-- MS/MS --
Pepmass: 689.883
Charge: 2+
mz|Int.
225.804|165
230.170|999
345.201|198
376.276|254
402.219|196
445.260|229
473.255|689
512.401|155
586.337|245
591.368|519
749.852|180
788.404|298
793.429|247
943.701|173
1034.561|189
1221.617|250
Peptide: [+229.1629]-DGAISDNTK[+229.1629]
How sure: 99%
Elemental formula: C52[13C]8H101N13[15N]2O21 | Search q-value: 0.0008 | Protein: Mitogen-activated protein kinase 7 (MAPK7, Q13164) | Organism: Homo sapiens | Neutral mass: 1377.751 Da | Order taken from the database: S5-D6, N7-T8
Assigned peaks: 376.276 is y1, 591.368 is y3, 793.429 is y5, 1034.561 is y8, 345.201 is b1, 402.219 is b2, 473.255 is b3, 586.337 is b4, 788.404 is b6, 445.260 is a3, 230.170 is intact tag

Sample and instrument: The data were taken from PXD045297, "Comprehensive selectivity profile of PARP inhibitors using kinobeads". Sample from Homo sapiens. Kinobeads competition pull-down with PARP inhibitors (olaparib, talazoparib, niraparib) in a lysate mix of human cell lines and placenta, in a 9-point dose-response with TMT quantification. The aim is to find kinase off-targets of each inhibitor. Sample details: material: lysate mix of HEK293, K-562, HepG2 cells and placenta; method: kinobeads pull-down, TMT labelled. Protease used: trypsin.